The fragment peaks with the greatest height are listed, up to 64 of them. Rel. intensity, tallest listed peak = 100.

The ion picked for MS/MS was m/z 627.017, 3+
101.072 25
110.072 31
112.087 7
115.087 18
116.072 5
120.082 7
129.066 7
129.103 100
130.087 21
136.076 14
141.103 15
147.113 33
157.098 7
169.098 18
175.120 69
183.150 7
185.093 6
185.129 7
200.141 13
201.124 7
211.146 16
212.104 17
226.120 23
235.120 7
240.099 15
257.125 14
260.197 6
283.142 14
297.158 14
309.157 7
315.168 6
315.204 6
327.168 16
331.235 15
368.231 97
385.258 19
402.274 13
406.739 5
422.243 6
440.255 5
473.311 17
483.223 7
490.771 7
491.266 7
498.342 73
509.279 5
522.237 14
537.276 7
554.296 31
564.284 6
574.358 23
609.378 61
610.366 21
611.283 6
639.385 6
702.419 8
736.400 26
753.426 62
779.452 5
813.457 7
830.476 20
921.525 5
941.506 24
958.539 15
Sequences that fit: {"AKPQTLNPAQQQTAAAIK": "very high, 99%"}
Mods: none; Molecular formula: C81H139N25O26; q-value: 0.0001; Protein's organism: Neurospora crassa; Neutral mass: 1878.029 Da; Order not fixed by the main ion series: A1-K2, P3-L6, P8-A9
Matched peaks:
m/z 101.072: immonium Q
m/z 129.103: y1-H2O
m/z 130.087: y1-NH3
m/z 147.113: y1
m/z 200.141: b2
m/z 260.197: y2
m/z 283.142: NPA internal
m/z 297.158: PAQ internal
m/z 309.157: PQT-H2O internal
m/z 315.168: TAAA internal
m/z 327.168: PQT internal
m/z 331.235: y3
m/z 402.274: y4
m/z 406.739: y8-H2O^2+
m/z 440.255: PQTL internal
m/z 473.311: y5
m/z 509.279: b5-NH3
m/z 554.296: PQTLN internal
m/z 574.358: y6
m/z 639.385: b6
m/z 702.419: y7
m/z 736.400: b7-NH3
m/z 753.426: b7
m/z 813.457: y8-NH3
m/z 830.476: y8
m/z 921.525: b9
m/z 941.506: y9-NH3
m/z 958.539: y9

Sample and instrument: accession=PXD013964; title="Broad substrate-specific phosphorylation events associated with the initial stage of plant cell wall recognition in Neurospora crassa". Sample: Neurospora crassa. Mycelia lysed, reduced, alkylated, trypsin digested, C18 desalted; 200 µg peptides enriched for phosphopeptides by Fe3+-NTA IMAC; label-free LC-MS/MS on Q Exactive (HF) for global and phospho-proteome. Conditions of this sample: strain: FGSC 2489; genotype: wild type; medium: Vogel's salts, pre-grown on 2% sucrose; treatment: D-xylose; dose: 2 mM; time: 2 minute. Cleavage enzyme: trypsin.